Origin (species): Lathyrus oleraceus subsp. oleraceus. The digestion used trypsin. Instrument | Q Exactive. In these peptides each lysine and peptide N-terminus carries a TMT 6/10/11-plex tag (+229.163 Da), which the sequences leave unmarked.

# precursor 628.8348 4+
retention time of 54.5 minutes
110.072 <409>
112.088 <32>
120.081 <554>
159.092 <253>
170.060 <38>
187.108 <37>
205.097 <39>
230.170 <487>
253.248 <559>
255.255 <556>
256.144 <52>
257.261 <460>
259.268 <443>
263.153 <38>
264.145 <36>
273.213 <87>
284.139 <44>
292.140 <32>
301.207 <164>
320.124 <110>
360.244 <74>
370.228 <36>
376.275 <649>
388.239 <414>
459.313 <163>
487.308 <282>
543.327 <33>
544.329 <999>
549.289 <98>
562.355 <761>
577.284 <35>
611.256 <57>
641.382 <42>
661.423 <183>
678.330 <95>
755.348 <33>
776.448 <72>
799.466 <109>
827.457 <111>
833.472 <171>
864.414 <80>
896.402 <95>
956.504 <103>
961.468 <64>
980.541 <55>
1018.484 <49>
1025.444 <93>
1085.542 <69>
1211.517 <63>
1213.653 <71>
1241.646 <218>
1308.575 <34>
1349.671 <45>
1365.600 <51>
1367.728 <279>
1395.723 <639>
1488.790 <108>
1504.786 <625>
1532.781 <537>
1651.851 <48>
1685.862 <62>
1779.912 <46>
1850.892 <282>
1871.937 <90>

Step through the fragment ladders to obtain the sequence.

The precursor appears at m/z 628.8348 with charge 4+; its neutral mass is 2511.310 Da.

y ions: C-terminus first, starting mass water plus a proton (19.018):
y1 376.275: +357.257 = K(+229.16)
y2 562.355: +186.080 = W
y3 661.423: +99.068 = V
y4 776.448: +115.025 = D
y5 833.472: +57.024 = G
y6 980.541: +147.069 = F
y 1685.862: +705.321 = a gap, not read here
y 1871.937: +186.075 = W
What is left from the last y ion to MH+: 640.38 = a gap, not read here

b series, read from the N-terminus, beginning at a proton (1.007):
b1 301.207: +300.200 = A with the terminal +229.16
b2 388.239: +87.032 = S
b3 487.308: +99.069 = V
b4 544.329: +57.021 = G
b5 641.382: +97.053 = P
b6 827.457: +186.075 = W
b7 956.504: +129.047 = E
b8 1085.542: +129.038 = E
b9 1241.646: +156.104 = R
b11 1395.723: +154.077 = a gap that could be G + P
b12 1532.781: +137.058 = H

What the steps support is ASVGPWEER[gap 154.077]HFGDVWK; they leave the rest open.

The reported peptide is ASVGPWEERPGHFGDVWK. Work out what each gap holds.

- PG: calculated 154.074, observed 154.077
Calculated mass 2511.306 Da; observed 2511.310 Da.

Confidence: 0.99
Explained peaks:
110.072 imm(H)
112.088 imm(R-NH3)
120.081 imm(F)
159.092 imm(W)
187.108 internal-SV
205.097 internal-FG
230.170 cleaved tag
256.144 internal-PW-CO
273.213 a1
284.139 internal-PW
292.140 internal-PGH
301.207 b1
320.124 internal-FGD
360.244 a2
370.228 b2-H2O
376.275 y1
388.239 b2
459.313 a3
487.308 b3
544.329 b4
562.355 y2
611.256 internal-PGHFGD
641.382 b5
661.423 y3
776.448 y4
799.466 a6
827.457 b6
833.472 y5
956.504 b7
980.541 y6
1085.542 b8
1213.653 a9
1241.646 b9
1367.728 a11
1395.723 b11
1504.786 a12
1532.781 b12
1685.862 y12
1871.937 y13